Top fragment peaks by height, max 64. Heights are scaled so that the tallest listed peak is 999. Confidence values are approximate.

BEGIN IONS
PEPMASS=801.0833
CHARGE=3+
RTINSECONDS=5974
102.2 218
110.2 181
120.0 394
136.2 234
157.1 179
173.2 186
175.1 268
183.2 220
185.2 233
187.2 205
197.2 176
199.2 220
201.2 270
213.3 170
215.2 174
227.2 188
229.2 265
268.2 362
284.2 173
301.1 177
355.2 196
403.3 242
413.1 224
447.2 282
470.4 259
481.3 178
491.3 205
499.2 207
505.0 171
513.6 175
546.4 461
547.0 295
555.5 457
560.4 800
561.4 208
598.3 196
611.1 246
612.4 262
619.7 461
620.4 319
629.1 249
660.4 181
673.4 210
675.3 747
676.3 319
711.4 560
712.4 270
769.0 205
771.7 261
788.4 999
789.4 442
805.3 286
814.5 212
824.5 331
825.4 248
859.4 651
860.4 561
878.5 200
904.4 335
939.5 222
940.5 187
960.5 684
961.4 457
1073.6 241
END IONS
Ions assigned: none
Proposed peptide: no peptide assigned
Precursor neutral mass: 2400.228 Da

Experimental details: Biological source: Salmonella phage SPN3US. Conditions of this sample: material: cells; medium: M9CA medium with glucose. Proteolytic enzyme: trypsin. Measurements were performed with Orbitrap Fusion Lumos as the instrument. The fragment scans are low resolution (about ±0.5 m/z).